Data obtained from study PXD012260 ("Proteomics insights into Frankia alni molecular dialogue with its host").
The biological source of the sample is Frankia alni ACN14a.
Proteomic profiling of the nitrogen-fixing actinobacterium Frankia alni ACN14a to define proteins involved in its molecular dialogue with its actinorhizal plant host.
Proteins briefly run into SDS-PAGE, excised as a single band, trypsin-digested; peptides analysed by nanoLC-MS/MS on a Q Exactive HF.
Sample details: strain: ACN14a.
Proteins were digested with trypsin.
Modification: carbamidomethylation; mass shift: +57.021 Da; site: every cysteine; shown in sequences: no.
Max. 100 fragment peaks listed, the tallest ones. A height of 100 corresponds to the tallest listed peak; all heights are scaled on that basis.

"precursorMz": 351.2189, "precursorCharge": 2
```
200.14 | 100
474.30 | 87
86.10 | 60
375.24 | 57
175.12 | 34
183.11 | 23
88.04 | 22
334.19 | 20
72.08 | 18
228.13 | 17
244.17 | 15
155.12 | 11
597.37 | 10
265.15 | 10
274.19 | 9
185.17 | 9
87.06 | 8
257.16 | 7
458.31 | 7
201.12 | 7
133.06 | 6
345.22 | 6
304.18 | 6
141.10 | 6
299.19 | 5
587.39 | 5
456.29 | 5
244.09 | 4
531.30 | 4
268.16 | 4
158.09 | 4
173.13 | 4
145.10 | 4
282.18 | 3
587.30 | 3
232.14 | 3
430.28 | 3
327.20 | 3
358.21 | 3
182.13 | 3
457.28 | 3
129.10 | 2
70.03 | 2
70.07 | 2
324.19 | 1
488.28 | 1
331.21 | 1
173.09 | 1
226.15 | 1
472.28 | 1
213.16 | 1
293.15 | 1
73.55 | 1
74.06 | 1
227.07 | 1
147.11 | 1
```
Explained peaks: 175.12: y1, 274.19: y2, 375.24: y3, 474.30: y4, 228.13: b3, 327.20: b4, 158.09: y1-NH3, 257.16: y2-NH3, 358.21: y3-NH3, 456.29: y4-H2O, 129.10: a2, 200.14: a3, 173.13: int VT-CO, 183.11: int VT-H2O, 201.12: int VT, 72.08: imm V, 74.06: imm T
Peptide call: VGAVTVR
Estimated confidence: fairly high, 90%
Mods: none
Calculated mass: 700.4232 Da
Precursor mass error: +0.1 ppm
Cleavages seen: 4 of 6
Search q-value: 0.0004
From protein: Signal recognition particle receptor FtsY (ftsY, Q0RDN9)
Precursor neutral mass: 700.423 Da
Residues whose order the peaks leave open: V1-A3